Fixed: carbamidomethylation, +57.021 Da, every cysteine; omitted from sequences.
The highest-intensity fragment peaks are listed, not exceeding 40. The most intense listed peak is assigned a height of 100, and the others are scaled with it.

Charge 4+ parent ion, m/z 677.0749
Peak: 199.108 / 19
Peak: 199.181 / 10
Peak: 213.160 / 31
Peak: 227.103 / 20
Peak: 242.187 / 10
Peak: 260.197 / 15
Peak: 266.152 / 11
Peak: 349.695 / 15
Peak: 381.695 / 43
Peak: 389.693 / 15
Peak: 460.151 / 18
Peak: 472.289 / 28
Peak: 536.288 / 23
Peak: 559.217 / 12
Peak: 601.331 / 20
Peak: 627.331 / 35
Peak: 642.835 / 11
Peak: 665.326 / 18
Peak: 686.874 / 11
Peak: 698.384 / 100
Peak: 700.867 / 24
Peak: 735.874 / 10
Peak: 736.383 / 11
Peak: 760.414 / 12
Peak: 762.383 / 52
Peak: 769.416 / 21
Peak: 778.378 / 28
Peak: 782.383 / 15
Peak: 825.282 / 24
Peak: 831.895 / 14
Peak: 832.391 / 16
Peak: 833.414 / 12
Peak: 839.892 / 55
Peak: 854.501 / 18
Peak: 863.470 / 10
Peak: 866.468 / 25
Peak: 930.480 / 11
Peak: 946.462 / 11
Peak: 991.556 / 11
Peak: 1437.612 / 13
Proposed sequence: KLGIDDLVHFDFM[Dioxidation]DPPAPETLM[Oxidation]R
Conf.: 0.90
Mods: dioxidation on M13 and oxidation on M22 | Theoretical neutral mass: 2704.2877 Da | Precursor mass error: -6.3 ppm | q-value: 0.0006 | Source protein: ATP-dependent RNA helicase DHX15 (DHX15, O43143) | Location: 516-538 | Residues whose order the peaks leave open: K1-L2, G3-V8, F10-D11, T20-R23
Matched peaks: b_2 = 242.187, int PPA = 266.152, y_6-CH4SO²⁺ = 349.695, y_6²⁺ = 381.695, y_4-CH4SO = 472.289, y_4 = 536.288, y_5-CH4SO = 601.331, b_11²⁺ = 627.331, y_5 = 665.326, y_6-CH4SO = 698.384, b_12²⁺ = 700.867, y_6 = 762.383, b_13²⁺ = 782.383, y_7 = 833.414, b_14²⁺ = 839.892, b_8 = 854.501, y_8 = 930.480, b_9 = 991.556

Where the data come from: Sample source (organism): Homo sapiens. Sample details: strain: Flp-In T-REx HEK293; material: cell lysate; genotype: stable expression of EGFP-CALCOCO1; treatment: bait: EGFP-CALCOCO1; extract: GFP immunoprecipitate. Digest: trypsin. MS/MS on Q Exactive, fragmentation by HCD.